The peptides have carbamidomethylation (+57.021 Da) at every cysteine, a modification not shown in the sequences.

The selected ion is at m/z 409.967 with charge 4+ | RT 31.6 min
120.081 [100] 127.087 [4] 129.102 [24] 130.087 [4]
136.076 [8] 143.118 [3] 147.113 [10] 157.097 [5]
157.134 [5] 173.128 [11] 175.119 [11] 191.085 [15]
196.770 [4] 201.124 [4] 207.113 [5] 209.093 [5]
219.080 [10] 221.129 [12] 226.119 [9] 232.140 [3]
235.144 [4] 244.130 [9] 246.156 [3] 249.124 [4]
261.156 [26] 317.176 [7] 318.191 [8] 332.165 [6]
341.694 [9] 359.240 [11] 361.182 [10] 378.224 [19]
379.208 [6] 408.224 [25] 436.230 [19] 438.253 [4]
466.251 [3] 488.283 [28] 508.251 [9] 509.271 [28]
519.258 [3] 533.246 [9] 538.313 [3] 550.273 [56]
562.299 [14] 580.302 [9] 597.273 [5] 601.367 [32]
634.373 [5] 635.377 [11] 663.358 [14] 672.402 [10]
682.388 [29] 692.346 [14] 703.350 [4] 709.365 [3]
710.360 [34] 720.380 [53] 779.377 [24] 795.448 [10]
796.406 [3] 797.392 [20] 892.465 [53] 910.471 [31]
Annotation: [(120.081, "immonium F"), (892.465, "b8-H2O"), (710.360, "b6"), (910.471, "b8"), (509.271, "y4"), (261.156, "y2"), (408.224, "y3"), (129.102, "y1-H2O"), (797.392, "y7-NH3"), (692.346, "b6-H2O"), (562.299, "y5-H2O"), (221.129, "int(TF-CO)"), (173.128, "a2"), (147.113, "y1"), (244.130, "y2-NH3"), (130.087, "y1-NH3"), (201.124, "b2"), (249.124, "int(TF)"), (796.406, "y7-H2O"), (709.365, "y6-H2O")]
Proposed sequence: ISHRDTLSFATFNK, 99%
PTMs: none | Share of listed intensity explained: 46% | Cleavages seen: 7 of 13 | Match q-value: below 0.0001 | Measured neutral mass: 1635.839 Da | Stretches of unproven order: I1-S2, H3-T6, L7-S8, F9-A10
Another precursor seems to contribute: VGINGFGR (2+), giving b2 157.097, y1 175.119, y2 232.140, y3 379.208, y4 436.230, y5 550.273, y6 663.358, y7 720.380

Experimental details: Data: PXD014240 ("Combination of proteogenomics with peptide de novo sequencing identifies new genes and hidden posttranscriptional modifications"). The sample was prepared from Sordaria macrospora. Conditions of this sample: strain: R19027 (wild type); genotype: wild type; genome: PRJNA391581; material: mycelium; time: 7 days; medium: BMM liquid medium; method: trypsin digestion, pH 8. Digestion was done with trypsin.